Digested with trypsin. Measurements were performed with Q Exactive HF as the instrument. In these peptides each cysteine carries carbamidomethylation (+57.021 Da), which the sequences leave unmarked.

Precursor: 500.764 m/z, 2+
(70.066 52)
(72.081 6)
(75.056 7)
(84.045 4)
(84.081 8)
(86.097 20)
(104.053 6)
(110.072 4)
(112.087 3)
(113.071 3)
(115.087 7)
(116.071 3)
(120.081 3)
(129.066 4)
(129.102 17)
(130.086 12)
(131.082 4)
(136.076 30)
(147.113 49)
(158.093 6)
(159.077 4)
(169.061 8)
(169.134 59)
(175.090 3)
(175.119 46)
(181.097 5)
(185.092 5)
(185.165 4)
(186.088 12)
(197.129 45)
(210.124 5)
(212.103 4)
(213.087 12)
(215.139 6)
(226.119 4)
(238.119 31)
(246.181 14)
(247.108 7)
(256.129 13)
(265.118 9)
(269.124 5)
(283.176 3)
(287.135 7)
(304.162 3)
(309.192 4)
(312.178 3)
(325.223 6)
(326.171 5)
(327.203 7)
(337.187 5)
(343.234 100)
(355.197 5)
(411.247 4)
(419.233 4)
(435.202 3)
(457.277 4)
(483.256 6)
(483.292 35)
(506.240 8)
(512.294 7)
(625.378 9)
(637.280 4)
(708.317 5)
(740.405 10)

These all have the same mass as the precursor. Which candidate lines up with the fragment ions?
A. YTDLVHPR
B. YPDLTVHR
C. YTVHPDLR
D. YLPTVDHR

Option B.

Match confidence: almost certain
Assignments: 70.066 Imm-P; 72.081 Imm-V; 86.097 Imm-L/I; 110.072 Imm-H; 112.087 Imm-R-17; 136.076 Imm-Y; 158.093 y1-17; 175.119 y1; 312.178 y2; 326.171 int. PDL; 411.247 y3; 419.233 y7^2; 512.294 y4; 625.378 y5; 740.405 y6